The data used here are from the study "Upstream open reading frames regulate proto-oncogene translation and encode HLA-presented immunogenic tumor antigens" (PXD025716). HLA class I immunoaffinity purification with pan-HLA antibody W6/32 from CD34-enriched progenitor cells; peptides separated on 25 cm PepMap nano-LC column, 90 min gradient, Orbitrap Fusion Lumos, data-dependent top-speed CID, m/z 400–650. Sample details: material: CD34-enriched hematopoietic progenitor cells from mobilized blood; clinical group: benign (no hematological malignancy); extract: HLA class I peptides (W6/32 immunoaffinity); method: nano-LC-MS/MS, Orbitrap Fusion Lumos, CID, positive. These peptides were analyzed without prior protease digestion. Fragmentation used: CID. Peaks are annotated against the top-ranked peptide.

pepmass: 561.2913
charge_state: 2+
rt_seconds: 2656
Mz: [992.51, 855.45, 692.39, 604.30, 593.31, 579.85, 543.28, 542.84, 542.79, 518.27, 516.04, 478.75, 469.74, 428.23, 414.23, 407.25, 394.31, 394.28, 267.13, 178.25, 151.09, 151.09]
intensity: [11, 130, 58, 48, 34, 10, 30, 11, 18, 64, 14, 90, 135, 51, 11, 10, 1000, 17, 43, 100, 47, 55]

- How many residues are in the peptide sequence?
  9 residues in total.

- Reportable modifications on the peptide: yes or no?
  No modification to report.

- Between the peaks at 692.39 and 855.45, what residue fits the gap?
  Delta = 163.06; match: tyrosine (Y) (residue mass 163.06).

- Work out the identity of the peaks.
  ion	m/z
y2 +TF	267.13
b3 +RLH	407.25
b5 +AD	593.31
b6 +V	692.39
b7 +Y	855.45
b7++	428.23
b8++ +T	478.75
b8-H2O++	469.74

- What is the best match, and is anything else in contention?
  {"RLHADVYTF": "secure, 99%"}

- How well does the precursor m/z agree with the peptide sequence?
  The computed m/z is 561.2905; the error is therefore +1.3 ppm.